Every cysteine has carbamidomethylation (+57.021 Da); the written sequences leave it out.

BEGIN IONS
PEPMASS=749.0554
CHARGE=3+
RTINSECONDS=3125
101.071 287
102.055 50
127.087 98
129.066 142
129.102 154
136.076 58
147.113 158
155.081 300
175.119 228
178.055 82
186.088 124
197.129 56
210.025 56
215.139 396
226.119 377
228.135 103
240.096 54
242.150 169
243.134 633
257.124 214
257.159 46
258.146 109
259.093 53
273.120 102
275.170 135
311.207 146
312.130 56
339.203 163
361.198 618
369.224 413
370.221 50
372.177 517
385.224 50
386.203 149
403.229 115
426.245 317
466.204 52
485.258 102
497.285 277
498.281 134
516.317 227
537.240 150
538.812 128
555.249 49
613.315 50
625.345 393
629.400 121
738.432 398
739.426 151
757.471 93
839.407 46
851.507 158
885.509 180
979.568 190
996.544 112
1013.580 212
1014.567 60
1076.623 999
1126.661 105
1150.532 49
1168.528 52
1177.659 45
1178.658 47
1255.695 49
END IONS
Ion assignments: 175.12 y1 +R; 369.22 y3 +PP; 426.25 y4 +G; 497.29 y5 +A; 625.35 y6 +Q; 738.43 y7 +L; 851.51 y8 +L; 979.57 y10 +GA; 1076.62 y11 +P; 538.81 y11 2+; 1177.66 y12 +T; 129.07 b2 +GA; 186.09 b3 +G; 273.12 b4 +S; 555.25 b8; 1168.53 b14; 361.20 y7-NH3 2+; 312.13 b5-H2O; 466.20 b7-H2O; 537.24 b8-H2O; 1150.53 b14-H2O; 101.07 a2; 127.09 int(GP-CO); 155.08 int(GP); 226.12 int(PGA); 242.15 int(LQ); 257.12 int(QQ); 339.20 int(PGAL); 1178.66 y12 isotope
Assignment: GAGSGPGAGQQQATPGALLQAGPPR picked at isotope +1 [probable]
Elemental formula: C94H154N32O32 | Theoretical neutral mass: 2243.1407 Da | Explained intensity: 58% | Backbone bonds with an ion: 14 of 24 | From protein: U5 small nuclear ribonucleoprotein 40 kDa protein (SNRNP40, Q96DI7) | Location: 27-51 | Precursor neutral mass: 2244.144 Da (M+1 peak) | Order not shown by the fragments: G1-A2, G5-A8, G9-A13, G16-A17
Likely also present: LEEIQQQILQQK (2+), giving 147.11 y1; 243.13 b2; 275.17 y2; 372.18 b3; 403.23 y3; 485.26 b4; 516.32 y4; 613.32 b5; 629.40 y5; 885.51 y7; 1013.58 y8; 1126.66 y9; 1255.70 y10

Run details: Sampled organism(s): Homo sapiens. Recorded for this sample: material: colon tissue; method: LC-MS/MS, Q Exactive HF. Fragmented using HCD.